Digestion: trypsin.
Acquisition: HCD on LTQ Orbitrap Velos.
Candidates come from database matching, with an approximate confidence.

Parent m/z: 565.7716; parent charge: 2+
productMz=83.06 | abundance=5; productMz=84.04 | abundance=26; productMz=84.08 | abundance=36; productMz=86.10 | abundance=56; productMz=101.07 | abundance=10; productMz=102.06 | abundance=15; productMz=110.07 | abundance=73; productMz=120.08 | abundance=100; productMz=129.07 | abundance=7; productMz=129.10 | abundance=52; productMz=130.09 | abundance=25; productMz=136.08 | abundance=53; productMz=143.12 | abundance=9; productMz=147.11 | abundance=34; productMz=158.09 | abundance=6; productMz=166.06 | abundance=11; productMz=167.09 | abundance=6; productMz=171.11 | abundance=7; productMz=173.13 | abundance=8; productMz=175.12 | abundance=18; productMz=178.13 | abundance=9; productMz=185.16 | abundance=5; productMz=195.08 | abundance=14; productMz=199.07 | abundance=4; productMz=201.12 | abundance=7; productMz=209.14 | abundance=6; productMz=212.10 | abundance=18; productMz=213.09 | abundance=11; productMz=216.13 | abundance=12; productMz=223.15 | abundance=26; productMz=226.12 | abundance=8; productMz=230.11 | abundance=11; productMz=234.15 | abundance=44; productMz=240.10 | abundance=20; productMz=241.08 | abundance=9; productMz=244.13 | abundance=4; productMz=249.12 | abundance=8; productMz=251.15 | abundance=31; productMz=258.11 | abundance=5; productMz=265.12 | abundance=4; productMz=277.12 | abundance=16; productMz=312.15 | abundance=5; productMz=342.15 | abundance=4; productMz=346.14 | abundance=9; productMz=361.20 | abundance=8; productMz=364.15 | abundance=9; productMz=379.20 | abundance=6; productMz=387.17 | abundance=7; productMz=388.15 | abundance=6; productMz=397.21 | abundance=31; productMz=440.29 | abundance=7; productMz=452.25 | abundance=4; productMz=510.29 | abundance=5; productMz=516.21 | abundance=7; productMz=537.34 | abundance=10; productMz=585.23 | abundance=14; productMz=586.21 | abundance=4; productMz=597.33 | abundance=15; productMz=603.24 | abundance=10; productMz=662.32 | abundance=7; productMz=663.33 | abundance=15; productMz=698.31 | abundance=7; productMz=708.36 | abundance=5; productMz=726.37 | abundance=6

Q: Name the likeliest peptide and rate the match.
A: QEFESIYSK
Reliability: 0.99

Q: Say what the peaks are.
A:
147.11	y1
234.15	y2
397.21	y3
510.29	y4
597.33	y5
726.37	y6
258.11	b2
129.10	y1-H2O
130.09	y1-NH3
216.13	y2-H2O
379.20	y3-H2O
708.36	y6-H2O
240.10	b2-H2O
241.08	b2-NH3
387.17	b3-H2O
388.15	b3-NH3
516.21	b4-H2O
603.24	b5-H2O
101.07	a1
230.11	a2
173.13	internal-SI-CO
201.12	internal-SI
277.12	internal-EF
346.14	internal-FES-H2O
364.15	internal-FES
84.04	imm E-H2O
84.08	imm K-NH3
86.10	imm L/I
102.06	imm E
120.08	imm F
136.08	imm Y

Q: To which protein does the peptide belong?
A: Recoverin (Rcvrn, P34057), residues 47 to 55.